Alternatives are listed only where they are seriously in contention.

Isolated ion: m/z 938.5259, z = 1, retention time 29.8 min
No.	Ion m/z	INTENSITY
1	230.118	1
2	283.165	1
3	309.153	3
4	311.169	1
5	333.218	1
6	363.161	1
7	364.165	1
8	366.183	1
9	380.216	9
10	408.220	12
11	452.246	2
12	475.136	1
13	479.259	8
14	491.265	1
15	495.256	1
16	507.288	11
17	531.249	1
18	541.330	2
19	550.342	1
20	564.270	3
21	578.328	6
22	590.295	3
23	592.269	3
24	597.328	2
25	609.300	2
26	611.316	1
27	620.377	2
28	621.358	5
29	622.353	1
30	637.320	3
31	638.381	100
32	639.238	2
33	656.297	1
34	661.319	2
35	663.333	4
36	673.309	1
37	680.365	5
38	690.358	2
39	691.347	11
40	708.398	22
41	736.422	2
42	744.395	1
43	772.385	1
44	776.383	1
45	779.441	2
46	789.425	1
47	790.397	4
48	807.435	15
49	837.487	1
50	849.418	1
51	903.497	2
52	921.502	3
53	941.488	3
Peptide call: TQAPPNVVL, high, 99%
PTMs: none
Elemental formula: C42H71N11O13
Matched intensity: 65%
Backbone bonds with an ion: 7 of 8
Protein: Protein DENND6B (DENND6B, Q8NEG7)
Organism: Homo sapiens
Order not shown by the fragments: none
Explained peaks:
541.330,y5
638.381,y6
837.487,y8
230.118,b2
495.256,b5
609.300,b6
807.435,b8
621.358,y6-NH3
592.269,b6-NH3
690.358,b7-H2O
691.347,b7-NH3
789.425,b8-H2O
790.397,b8-NH3
779.441,a8
921.502,precursor-NH3
309.153,internal PPN
311.169,internal PNV
408.220,internal PPNV
507.288,internal PPNVV
622.353,y6-NH3 M+1

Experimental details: This one is from Homo sapiens. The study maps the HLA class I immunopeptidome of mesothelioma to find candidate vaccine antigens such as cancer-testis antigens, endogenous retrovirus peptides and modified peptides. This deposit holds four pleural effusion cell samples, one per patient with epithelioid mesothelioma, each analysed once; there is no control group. Undigested sample; no protease applied. Note that the instrument was Bruker Daltonics timsTOF series.